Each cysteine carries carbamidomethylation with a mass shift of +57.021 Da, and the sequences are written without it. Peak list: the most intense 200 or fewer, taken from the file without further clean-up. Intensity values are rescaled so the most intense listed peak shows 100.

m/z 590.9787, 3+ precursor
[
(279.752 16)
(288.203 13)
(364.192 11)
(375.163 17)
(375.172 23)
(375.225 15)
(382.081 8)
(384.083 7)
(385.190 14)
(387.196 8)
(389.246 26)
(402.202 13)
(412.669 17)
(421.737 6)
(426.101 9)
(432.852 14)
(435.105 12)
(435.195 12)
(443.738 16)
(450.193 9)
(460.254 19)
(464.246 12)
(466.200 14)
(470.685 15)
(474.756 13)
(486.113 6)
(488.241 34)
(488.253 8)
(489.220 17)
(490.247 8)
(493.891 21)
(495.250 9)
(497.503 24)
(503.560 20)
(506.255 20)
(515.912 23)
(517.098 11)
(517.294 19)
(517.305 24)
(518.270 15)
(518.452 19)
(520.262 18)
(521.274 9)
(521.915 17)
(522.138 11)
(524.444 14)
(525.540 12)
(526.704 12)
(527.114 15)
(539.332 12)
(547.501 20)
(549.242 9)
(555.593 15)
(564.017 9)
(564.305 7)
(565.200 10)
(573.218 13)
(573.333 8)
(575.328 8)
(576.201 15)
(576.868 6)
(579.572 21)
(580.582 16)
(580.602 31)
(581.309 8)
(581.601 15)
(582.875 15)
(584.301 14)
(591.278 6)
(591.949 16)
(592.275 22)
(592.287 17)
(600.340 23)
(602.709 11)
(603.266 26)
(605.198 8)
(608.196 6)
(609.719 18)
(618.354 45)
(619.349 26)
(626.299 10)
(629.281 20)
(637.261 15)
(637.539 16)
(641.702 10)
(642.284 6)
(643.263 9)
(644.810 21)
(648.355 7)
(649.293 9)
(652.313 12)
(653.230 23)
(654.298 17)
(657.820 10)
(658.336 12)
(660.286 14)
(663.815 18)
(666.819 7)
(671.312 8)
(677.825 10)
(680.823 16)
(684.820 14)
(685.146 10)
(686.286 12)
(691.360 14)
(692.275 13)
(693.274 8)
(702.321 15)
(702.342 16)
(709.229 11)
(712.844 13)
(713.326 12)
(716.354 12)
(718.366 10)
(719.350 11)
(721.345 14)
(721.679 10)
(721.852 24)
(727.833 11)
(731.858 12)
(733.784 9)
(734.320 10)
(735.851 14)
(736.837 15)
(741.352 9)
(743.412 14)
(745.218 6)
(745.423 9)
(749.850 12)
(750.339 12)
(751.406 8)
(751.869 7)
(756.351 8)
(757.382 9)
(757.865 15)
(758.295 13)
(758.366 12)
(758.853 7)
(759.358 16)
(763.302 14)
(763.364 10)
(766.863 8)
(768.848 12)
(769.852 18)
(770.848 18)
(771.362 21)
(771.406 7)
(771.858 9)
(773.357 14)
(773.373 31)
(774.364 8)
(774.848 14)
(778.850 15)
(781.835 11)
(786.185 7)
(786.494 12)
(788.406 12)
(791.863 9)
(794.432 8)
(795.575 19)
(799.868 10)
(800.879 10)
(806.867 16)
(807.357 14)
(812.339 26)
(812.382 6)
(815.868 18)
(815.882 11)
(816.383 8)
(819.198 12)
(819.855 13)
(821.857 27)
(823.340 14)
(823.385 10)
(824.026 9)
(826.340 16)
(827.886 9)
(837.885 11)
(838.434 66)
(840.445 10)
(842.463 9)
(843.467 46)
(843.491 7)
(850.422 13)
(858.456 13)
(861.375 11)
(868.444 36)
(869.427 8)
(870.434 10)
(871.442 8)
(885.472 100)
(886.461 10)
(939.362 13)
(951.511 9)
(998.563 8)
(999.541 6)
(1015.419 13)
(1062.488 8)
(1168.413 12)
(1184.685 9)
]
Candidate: GLDPYNILPPK(+43.01)GASGTK
Certainty: 30%
Alternative assignments: GLDPYNILPPKGASGTK(+43.01) (10%)
Interpreted peaks, taking the likeliest candidate: 520.262 = y6; 642.284 = b6-H2O; 643.263 = b6-NH3; 660.286 = b6; 691.360 = y7; 743.412 = y14++; 756.351 = b7-NH3; 773.373 = b7; 788.406 = y8; 858.456 = a8; 868.444 = b8-H2O; 869.427 = b8-NH3; 885.472 = y9; 886.461 = b8; 998.563 = y10

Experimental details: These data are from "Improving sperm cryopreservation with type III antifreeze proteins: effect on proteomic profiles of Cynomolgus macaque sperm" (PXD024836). Sample details: organism: Macaca fascicularis; material: sperm. Enzyme: trypsin. The mass spectrometer used for acquisition was timsTOF Pro.